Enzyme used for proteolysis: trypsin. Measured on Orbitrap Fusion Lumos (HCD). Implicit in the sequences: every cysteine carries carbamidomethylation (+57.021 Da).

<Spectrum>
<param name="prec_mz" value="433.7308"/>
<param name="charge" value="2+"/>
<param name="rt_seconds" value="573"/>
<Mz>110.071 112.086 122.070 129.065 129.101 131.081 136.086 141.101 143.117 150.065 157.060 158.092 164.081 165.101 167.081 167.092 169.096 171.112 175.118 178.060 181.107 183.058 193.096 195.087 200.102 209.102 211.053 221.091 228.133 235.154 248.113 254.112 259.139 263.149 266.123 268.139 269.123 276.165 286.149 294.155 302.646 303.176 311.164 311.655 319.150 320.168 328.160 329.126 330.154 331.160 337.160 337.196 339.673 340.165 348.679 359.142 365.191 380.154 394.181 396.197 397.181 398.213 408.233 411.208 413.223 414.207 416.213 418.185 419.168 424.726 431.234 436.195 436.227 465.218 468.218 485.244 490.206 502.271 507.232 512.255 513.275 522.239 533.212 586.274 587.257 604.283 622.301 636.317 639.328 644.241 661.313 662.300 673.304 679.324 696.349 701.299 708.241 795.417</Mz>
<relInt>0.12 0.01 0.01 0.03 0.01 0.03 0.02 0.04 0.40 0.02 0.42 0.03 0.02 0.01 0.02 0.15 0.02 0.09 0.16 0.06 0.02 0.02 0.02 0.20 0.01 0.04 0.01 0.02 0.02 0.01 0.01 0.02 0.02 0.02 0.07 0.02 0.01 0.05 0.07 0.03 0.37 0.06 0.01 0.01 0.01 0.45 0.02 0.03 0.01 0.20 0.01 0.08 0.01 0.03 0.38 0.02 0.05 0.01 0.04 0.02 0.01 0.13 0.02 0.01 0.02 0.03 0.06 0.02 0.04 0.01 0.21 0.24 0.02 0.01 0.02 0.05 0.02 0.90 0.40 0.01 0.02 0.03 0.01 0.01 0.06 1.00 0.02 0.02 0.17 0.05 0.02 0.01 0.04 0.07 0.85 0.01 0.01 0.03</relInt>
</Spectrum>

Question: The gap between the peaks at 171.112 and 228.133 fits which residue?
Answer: A gap of 57.021 fits glycine (G), residue mass 57.021.

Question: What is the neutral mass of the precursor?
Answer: 865.447 Da, from (m/z − 1.00728) × 2.

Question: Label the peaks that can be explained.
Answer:
ion	m/z
y1 +R	175.118
y2 +Q	303.176
y3 +Q	431.234
y4 +A	502.271
y5 +H	639.328
y5++	320.168
y6 +G	696.349
y6++	348.679
y7 +V	795.417
y7++	398.213
b2 +AV	171.112
b3 +G	228.133
b4 +H	365.191
b5 +A	436.227
y1-NH3	158.092
y2-NH3	286.149
y3-H2O	413.223
y3-NH3	414.207
y4-NH3	485.244
y5-NH3	622.301
y5-NH3++	311.655
y6-NH3	679.324
y6-NH3++	340.165
a2	143.117
a4	337.196
a5	408.233
p-H2O++	424.726
internal GH-CO	167.092
internal HA-CO	181.107
internal GH	195.087
internal AQ	200.102
internal HA	209.102
internal GHA	266.123
internal VGH	294.155
internal AQQ	328.160
internal HAQ	337.160
internal GHAQ	394.181
internal HAQQ	465.218
immonium H	110.071
immonium R-NH3	112.086

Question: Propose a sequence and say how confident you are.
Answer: AVGHAQQR
Reliability: firm, 99%
Not ruled out: none

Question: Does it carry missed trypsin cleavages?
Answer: It has none.

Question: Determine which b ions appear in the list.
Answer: b2, b3, b4 and b5.

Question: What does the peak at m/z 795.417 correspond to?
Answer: m/z 795.417: y7, the last 7 residues (VGHAQQR), charge 1+.